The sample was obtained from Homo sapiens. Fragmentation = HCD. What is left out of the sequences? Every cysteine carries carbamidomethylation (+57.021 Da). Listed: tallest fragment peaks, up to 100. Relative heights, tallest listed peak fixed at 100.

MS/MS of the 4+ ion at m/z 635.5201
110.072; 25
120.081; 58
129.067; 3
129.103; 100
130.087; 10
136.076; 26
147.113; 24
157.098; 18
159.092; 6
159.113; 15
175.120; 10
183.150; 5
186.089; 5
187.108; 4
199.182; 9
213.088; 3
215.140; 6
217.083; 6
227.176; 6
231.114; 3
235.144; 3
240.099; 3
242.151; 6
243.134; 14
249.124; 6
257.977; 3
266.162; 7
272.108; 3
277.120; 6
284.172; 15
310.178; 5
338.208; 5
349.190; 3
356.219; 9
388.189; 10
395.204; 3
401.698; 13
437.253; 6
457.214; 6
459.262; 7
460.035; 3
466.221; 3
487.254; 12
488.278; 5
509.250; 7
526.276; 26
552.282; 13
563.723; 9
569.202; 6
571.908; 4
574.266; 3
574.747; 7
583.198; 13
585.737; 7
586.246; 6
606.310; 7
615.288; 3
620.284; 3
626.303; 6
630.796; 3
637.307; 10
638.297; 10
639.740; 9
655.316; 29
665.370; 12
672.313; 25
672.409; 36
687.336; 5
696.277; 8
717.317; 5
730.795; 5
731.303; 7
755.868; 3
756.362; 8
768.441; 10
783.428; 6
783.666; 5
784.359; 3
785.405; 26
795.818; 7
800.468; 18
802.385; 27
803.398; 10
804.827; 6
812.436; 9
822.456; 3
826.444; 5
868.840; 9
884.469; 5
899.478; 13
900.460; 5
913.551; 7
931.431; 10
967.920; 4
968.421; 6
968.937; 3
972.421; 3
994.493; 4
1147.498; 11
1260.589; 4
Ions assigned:
147.113	y1
284.172	y2
526.276	y4
655.316	y5
802.385	y6
401.698	y6^2
931.431	y7
466.221	y7^2
1147.498	y9
1260.589	y10
630.796	y10^2
687.336	y11^2
755.868	y12^2
717.317	y17^3
804.827	b13^2
129.103	y1-H2O
130.087	y1-NH3
266.162	y2-H2O
395.204	y3-NH3
509.250	y4-NH3
637.307	y5-H2O
638.297	y5-NH3
784.359	y6-H2O
457.214	y7-H2O^2
731.303	b12-H2O^2
795.818	b13-H2O^2
110.072	imm(H)
120.081	imm(F)
136.076	imm(Y)
Best candidate: (+43.01)-VCSVGCCYHLLSEEFENQHK
Est. probability: 90%
Error: -8.4 ppm | Matched intensity: 46% | Precursor neutral mass: 2538.051 Da